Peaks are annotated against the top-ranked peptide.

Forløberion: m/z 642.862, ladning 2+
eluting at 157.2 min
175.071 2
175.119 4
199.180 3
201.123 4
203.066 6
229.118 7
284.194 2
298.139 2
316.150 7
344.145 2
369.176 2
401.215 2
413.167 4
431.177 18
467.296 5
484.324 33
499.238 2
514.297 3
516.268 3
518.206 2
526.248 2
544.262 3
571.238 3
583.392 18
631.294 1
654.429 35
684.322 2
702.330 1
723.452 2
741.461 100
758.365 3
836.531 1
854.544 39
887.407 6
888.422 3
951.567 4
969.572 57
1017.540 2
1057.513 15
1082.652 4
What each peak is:
175.071,a2
175.119,y1
201.123,int. LS
203.066,b2
229.118,int. DI
298.139,b3-H2O
316.150,b3
344.145,int. DID
413.167,b4-H2O
431.177,b4
467.296,y4-NH3
484.324,y4
516.268,a5
526.248,b5-H2O
544.262,b5
583.392,y5
631.294,b6
654.429,y6
684.322,b7-H2O
702.330,b7
723.452,y7-H2O
741.461,y7
836.531,y8-H2O
854.544,y8
951.567,y9-H2O
969.572,y9
1082.652,y10
Rank 1: SDIDLSAVPVIR [0.99]
Mods: none
Molecular formula: C56H97N15O19
Theoretical neutral mass: 1283.7085 Da
Backbone bonds with an ion: 8 of 11
Protein match: Chaperone HscA (APY09_07805, A0A0V8RQG3)
Residues: 454-465
Order taken from the database: S1-D2, P9-I11

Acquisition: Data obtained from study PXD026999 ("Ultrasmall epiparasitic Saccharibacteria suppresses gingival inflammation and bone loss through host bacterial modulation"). Sample origin: Schaalia odontolytica. Sample conditions: material: cell wall; medium: brain heart infusion (BHI) broth; time: 24 h growth; extract: mutanolysin-released cell wall proteins. Protein cleavage by trypsin. Spectra were acquired on Orbitrap Fusion.